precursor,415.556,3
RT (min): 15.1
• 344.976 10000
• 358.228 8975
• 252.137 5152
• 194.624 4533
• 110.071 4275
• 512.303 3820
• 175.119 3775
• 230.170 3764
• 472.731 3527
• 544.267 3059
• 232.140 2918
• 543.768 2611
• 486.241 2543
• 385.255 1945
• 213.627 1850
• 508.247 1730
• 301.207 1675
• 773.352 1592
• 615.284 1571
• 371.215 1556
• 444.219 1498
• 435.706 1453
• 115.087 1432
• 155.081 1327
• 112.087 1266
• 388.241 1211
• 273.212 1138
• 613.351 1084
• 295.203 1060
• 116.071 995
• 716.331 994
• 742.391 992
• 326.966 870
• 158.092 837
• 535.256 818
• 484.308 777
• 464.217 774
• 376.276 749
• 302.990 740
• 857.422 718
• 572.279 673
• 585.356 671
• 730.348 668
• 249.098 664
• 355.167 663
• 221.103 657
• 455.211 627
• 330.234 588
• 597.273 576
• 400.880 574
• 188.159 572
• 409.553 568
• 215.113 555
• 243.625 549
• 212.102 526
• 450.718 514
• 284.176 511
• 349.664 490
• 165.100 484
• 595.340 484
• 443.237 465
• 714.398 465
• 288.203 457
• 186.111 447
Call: (tmt)-AGPGTEDRGR
P(correct): 0.99
Modifications: a TMT 6/10/11-plex tag on the N-terminus; Monoisotopic mass: 1243.6472 Da; Backbone bonds with an ion: 8 of 9; Order taken from the database: P3-G4
Interpreted peaks: {"112.087": "immonium R-NH3", "155.081": "internal-GP", "158.092": "y1-NH3", "175.119": "y1", "186.111": "y3-NH3(2+)", "194.624": "y3(2+)", "212.102": "internal-GPG", "215.113": "y2-NH3", "230.170": "tag ion", "232.140": "y2", "243.625": "y4-NH3(2+)", "252.137": "y4(2+)", "273.212": "a1", "301.207": "b1", "330.234": "a2", "358.228": "b2", "371.215": "y3-NH3", "388.241": "y3", "409.553": "prec-H2O(3+)", "435.706": "y8-NH3(2+)", "444.219": "y8(2+)", "464.217": "y9-NH3(2+)", "472.731": "y9(2+)", "484.308": "a4", "486.241": "y4-NH3", "512.303": "b4", "585.356": "a5", "595.340": "b5-H2O", "613.351": "b5", "615.284": "y5-NH3", "714.398": "a6", "716.331": "y6-NH3", "742.391": "b6", "773.352": "y7-NH3", "857.422": "b7"}

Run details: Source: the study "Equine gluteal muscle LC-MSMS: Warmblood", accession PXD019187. The sample was obtained from Equus caballus. The study asks which molecular changes drive myofibrillar myopathy (MFM) in Warmblood horses. Gluteus medius biopsies from 5 MFM and 4 control Warmblood horses were profiled by TMT10 quantitative proteomics alongside a separate mRNA-seq dataset. Sample details: strain: Warmblood; material: gluteus medius muscle; mixed groups: myofibrillar myopathy and control horses in one TMT10 set; extract: RIPA buffer protein extract, tryptic peptides. Digestion: trypsin. Analysis was carried out on Q Exactive HF.